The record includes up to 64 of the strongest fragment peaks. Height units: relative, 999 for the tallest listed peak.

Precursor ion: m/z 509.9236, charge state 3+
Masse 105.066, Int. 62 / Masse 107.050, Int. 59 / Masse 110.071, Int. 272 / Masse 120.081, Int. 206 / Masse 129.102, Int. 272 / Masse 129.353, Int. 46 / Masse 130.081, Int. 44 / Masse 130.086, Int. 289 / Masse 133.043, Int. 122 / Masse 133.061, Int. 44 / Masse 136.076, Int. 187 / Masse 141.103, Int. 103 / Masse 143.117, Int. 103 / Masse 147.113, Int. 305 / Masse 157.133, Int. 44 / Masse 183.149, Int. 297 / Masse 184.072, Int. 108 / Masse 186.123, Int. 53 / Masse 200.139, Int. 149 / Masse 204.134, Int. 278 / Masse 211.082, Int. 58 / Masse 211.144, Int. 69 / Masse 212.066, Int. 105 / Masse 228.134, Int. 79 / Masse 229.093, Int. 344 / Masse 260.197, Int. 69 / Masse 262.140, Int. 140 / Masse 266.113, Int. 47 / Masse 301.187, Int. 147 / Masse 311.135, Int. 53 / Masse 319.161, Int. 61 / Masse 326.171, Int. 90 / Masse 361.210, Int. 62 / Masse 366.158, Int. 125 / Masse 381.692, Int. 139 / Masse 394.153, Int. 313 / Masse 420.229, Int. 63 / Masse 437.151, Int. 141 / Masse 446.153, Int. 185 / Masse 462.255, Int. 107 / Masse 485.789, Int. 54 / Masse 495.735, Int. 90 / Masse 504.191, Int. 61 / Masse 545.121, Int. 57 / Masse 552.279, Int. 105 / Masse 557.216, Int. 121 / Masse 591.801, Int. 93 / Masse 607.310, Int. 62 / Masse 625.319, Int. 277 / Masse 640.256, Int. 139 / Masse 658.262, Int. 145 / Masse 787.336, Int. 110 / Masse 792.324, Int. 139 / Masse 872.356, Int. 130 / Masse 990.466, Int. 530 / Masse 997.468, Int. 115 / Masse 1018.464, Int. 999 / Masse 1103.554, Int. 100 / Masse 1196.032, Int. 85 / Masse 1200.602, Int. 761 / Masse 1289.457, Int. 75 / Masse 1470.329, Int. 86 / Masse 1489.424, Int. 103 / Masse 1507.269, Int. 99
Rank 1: NNVPIDVDRWN(+0.98)GK
Confidence: confident
Modified residues: deamidation on N11
Elemental formula: C66H102N20O22
Explained intensity: 36%
Bond coverage: 7 of 12
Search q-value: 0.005
Protein match: Major royal jelly protein 9 (Mrjp9, A0A7M6W880)
Protein's organism: Apis mellifera
Order not fixed by the main ion series: D6-W10
Peak labels:
- y1-H2O, 129.10
- y1-NH3, 130.09
- y1, 147.11
- y2-H2O, 186.12
- y2, 204.13
- b2-H2O, 211.08
- b2-NH3, 212.07
- b2, 229.09
- b3-NH3, 311.14
- y3, 319.16
- internal-PID, 326.17
- y8 2+, 495.74
- y9 2+, 552.28
- y10-H2O 2+, 591.80
- y8, 990.47
- y9, 1103.55
- y10, 1200.60

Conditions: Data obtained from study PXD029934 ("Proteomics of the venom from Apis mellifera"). The specimen is from Apis mellifera. Proteo-transcriptomic and comparative genomic study of the origin of bee venom genes across hymenopteran genomes. This dataset holds a single shotgun proteomics run of crude honeybee venom used to validate transcriptome-predicted venom proteins. The sample: material: crude venom. Peptides were produced with trypsin as the protease. The data come from Q Exactive HF-X.